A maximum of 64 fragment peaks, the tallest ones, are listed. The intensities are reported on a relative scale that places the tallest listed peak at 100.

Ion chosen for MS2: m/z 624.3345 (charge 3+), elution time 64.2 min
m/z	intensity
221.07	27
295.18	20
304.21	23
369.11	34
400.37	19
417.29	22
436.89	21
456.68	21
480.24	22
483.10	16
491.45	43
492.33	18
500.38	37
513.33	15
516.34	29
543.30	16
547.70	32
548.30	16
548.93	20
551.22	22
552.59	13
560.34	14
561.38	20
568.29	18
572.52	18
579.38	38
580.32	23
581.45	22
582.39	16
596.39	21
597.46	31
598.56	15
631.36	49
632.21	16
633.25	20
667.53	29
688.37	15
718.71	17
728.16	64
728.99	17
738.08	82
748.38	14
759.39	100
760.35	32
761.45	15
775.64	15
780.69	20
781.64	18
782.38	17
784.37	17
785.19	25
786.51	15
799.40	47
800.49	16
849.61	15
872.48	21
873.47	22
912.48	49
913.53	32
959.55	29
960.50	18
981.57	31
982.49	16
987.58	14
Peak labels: y2 = 304.21; y3 = 417.29; y4 = 516.34; y5 = 631.36; y6 = 759.39; y7 = 872.48; y7 2+ = 436.89; y8 = 959.55; y8 2+ = 480.24; y10 2+ = 572.52; b7 = 799.40; b8 = 912.48; b8 2+ = 456.68; b9 2+ = 500.38; b13 2+ = 728.16; b14 2+ = 784.37; b7-NH3 = 782.38; b9-H2O 2+ = 491.45; y5 13C = 632.21; y6 13C = 760.35; b7 13C = 800.49; b8 13C = 913.53; y8 13C = 960.50
Rank 1: TQQEQLAISLQDVLER
Confidence: very strong, 99%
Modifications: none; Theoretical neutral mass: 1869.9796 Da; Explained intensity: 46%; Bond coverage: 9 of 15; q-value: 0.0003; Source protein: Transmembrane protein (TCDM_14196, V5B239); Residues: 263-278; Organism: Trypanosoma cruzi

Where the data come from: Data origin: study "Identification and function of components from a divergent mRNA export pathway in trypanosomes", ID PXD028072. The sample material stems from Trypanosoma cruzi Dm28c. The study looks for protein interactors of the mRNA export factors TcSub2 and TceIF4AIII in Trypanosoma cruzi, to find new parts of the trypanosome mRNA maturation and export machinery. Each bait purification is paired with a wild-type control purification. Sample conditions: strain: Dm28c; genotype: wild type. The proteins underwent trypsin digestion. Data were collected on LTQ Orbitrap XL ETD. Fragments were measured at unit resolution, so match them within 0.5 m/z.